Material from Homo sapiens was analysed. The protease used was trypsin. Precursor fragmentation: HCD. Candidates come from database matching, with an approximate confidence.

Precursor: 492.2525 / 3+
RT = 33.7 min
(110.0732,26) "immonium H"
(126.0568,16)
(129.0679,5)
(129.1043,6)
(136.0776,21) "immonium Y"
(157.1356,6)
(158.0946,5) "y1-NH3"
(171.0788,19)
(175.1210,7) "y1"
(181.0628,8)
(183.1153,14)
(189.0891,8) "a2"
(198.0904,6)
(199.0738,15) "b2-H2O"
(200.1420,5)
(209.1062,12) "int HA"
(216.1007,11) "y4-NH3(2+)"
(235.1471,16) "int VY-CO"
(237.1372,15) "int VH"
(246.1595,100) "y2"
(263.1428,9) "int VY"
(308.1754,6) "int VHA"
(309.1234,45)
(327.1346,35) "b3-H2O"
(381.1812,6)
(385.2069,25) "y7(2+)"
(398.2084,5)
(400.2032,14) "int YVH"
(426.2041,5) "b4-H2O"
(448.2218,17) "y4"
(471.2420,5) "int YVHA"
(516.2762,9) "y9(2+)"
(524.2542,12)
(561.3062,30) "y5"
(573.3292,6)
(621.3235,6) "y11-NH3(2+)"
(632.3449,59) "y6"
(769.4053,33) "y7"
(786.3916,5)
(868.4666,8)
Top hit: ESQVYVHALSDAR
Conf.: secure
Modified residues: none; Molecular formula: C63H99N19O22; Precursor error: +9.8 ppm; Matched intensity: 74%; Protein: Antizyme inhibitor 1 (AZIN1, O14977); Measured neutral mass: 1473.736 Da; Residues the ladder does not order: E1-V4, Y5-V6, S10-D11